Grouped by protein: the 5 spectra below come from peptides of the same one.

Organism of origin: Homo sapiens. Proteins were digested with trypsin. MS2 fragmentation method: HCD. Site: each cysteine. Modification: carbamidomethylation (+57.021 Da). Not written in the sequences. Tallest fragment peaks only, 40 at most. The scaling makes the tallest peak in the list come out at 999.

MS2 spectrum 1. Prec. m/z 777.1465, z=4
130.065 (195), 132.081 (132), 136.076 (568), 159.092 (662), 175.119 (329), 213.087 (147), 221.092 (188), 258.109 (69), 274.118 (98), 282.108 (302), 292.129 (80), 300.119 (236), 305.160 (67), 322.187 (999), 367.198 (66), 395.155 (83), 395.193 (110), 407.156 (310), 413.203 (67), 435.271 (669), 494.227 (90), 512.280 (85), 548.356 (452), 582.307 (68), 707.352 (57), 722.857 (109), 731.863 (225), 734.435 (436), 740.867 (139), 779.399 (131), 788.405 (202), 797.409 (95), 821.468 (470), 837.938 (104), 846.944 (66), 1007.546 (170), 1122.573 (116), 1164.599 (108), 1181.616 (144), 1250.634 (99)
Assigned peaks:
175.119: y1
322.187: y2
435.271: y3
548.356: y4
734.435: y5
821.468: y6
1007.546: y7
1122.573: y8
1250.634: y10
707.352: y11(2+)
788.405: y20(3+)
258.109: b2
1181.616: b11
740.867: b14(2+)
797.409: b15(2+)
846.944: b16(2+)
305.160: y2-NH3
1164.599: b11-NH3
582.307: b11-H2O(2+)
731.863: b14-H2O(2+)
837.938: b16-H2O(2+)
213.087: int PD
221.092: int YG
274.118: int WS
282.108: int PDS-H2O
292.129: int YGA
300.119: int PDS
407.156: int YGAD
413.203: int LPDS
136.076: Imm-Y
159.092: Imm-W
Proposed sequence: QEATVLTSHTLPDSLVYGADWSWLLFR - 99%

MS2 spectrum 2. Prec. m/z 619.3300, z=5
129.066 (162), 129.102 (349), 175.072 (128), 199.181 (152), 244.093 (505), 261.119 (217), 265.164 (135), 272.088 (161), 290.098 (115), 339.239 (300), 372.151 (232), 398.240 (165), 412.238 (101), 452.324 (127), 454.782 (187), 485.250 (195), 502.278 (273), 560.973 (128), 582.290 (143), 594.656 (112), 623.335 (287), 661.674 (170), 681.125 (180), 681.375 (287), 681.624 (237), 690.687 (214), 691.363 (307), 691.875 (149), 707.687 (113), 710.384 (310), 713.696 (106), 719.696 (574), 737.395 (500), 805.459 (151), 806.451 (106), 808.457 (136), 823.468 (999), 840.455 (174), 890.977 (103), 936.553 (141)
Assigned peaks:
265.164: y4(2+)
840.455: y14(2+)
890.977: y15(2+)
623.335: y16(3+)
661.674: y17(3+)
690.687: y18(3+)
719.696: y19(3+)
129.066: b2
244.093: b3
372.151: b4
582.290: b6
710.384: b7
823.468: b8
412.238: b8(2+)
936.553: b9
808.457: y14-CH4SO(2+)
805.459: b8-H2O
175.072: int SS
272.088: int SSD-H2O
290.098: int SSD
339.239: int PLK
452.324: int PLKI
Proposed sequence: AGDQPLKIISSDSTGQLHLLM[Oxidation]VNETRPR - 99%

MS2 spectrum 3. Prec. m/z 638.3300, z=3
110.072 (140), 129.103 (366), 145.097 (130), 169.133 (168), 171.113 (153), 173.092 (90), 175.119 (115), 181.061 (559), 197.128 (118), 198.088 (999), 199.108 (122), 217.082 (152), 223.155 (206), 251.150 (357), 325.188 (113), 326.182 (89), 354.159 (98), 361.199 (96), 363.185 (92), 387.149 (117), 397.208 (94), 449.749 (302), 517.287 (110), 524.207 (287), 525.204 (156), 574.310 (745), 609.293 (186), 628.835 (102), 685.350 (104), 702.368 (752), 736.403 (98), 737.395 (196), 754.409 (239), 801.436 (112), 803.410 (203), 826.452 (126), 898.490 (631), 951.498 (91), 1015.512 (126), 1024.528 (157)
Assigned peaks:
175.119: y1
361.199: y2
517.287: y4
574.310: y5
702.368: y6
801.436: y7
898.490: y8
449.749: y8(2+)
826.452: y15(2+)
198.088: b2-CH4SO
326.182: b3-CH4SO
325.188: int PVQ
397.208: int PLAD
Proposed sequence: NM[Oxidation]KQPLADTPVQGGVWR - 99%

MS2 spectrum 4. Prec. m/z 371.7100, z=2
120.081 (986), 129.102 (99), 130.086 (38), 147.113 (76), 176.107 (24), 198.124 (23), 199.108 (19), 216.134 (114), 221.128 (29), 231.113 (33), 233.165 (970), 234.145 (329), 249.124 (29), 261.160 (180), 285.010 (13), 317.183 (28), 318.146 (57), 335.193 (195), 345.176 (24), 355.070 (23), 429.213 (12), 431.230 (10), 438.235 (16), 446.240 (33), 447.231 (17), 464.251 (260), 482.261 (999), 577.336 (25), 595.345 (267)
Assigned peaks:
147.113: y1
234.145: y2
335.193: y3
482.261: y4
595.345: y5
261.160: b2
129.102: y1-H2O
130.086: y1-NH3
216.134: y2-H2O
317.183: y3-H2O
464.251: y4-H2O
577.336: y5-H2O
233.165: a2
221.128: int FT-CO
231.113: int FT-H2O
249.124: int FT
120.081: Imm-F
Proposed sequence: FLFTSK - 99%

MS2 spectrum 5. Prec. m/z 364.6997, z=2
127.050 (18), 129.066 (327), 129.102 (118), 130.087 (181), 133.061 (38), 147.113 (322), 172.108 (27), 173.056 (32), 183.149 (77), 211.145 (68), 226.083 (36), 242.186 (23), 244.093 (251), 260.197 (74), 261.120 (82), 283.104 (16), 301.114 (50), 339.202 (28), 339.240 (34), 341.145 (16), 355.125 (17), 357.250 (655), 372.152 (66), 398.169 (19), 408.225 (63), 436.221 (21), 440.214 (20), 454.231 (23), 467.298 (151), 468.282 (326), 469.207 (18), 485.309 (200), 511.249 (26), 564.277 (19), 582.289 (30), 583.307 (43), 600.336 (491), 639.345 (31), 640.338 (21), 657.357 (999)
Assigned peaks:
147.113: y1
260.197: y2
357.250: y3
485.309: y4
600.336: y5
657.357: y6
129.066: b2
244.093: b3
372.152: b4
469.207: b5
582.289: b6
129.102: y1-H2O
130.087: y1-NH3
242.186: y2-H2O
339.240: y3-H2O
467.298: y4-H2O
468.282: y4-NH3
583.307: y5-NH3
639.345: y6-H2O
226.083: b3-H2O
355.125: b4-NH3
564.277: b6-H2O
173.056: int GD
183.149: int PL-CO
211.145: int PL
301.114: int GDQ
339.202: int QPL
341.145: int DQP
398.169: int GDQP
454.231: int DQPL
Proposed sequence: AGDQPLK - 99%

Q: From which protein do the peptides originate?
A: Diphthine methyltransferase (DPH7, Q9BTV6).

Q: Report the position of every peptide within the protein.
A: AGDQPLK (157-163), AGDQPLKIISSDSTGQLHLLMVNETRPR (157-184), FLFTSK (231-236), NMKQPLADTPVQGGVWR (271-287), QEATVLTSHTLPDSLVYGADWSWLLFR (320-346).

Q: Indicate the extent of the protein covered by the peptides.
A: 78 of 452 amino acid residues (17%).